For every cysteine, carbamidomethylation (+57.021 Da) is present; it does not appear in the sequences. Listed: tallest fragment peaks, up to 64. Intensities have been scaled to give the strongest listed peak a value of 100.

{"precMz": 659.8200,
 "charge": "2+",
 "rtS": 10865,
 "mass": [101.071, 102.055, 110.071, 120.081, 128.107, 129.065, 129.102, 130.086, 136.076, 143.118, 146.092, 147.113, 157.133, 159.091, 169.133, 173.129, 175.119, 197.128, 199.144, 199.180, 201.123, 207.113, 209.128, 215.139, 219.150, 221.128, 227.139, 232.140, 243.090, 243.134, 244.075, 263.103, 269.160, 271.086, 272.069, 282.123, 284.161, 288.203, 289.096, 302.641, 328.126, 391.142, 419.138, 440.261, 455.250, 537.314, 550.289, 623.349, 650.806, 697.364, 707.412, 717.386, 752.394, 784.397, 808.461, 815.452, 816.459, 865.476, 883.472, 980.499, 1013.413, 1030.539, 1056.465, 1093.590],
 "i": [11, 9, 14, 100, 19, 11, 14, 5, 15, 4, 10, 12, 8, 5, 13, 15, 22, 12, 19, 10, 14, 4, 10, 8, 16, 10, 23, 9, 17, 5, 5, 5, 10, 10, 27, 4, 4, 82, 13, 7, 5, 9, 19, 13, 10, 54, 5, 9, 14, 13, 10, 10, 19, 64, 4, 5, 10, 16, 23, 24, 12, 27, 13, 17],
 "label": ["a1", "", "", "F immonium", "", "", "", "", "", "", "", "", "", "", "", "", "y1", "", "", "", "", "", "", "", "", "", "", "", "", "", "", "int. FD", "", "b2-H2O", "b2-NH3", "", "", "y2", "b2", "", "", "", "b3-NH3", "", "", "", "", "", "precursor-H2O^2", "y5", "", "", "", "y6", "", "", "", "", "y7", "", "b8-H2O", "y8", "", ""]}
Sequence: QCFVSFFDLR, almost certain, 99%
Molecular formula: C61H87N15O16S | Theoretical neutral mass: 1317.6176 Da | Precursor mass error: +6.0 ppm | Share of listed intensity explained: 43% | Bond coverage: 6 of 9 | Source protein: Eukaryotic translation initiation factor 3 subunit I (EIF3I, Q13347) | Species: Homo sapiens | Order not fixed by the main ion series: Q1-C2, F6-D8

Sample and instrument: Material from Homo sapiens was analysed. Sample details: strain: OVISE; material: cultured cells; genotype: ARID1A mutant with tet-inducible wild-type ARID1A; treatment: doxycycline (ARID1A induction); dose: 1 µg/ml; time: 96 h; medium: RPMI 1640 with 10% fetal calf serum. Precursors were fragmented using HCD.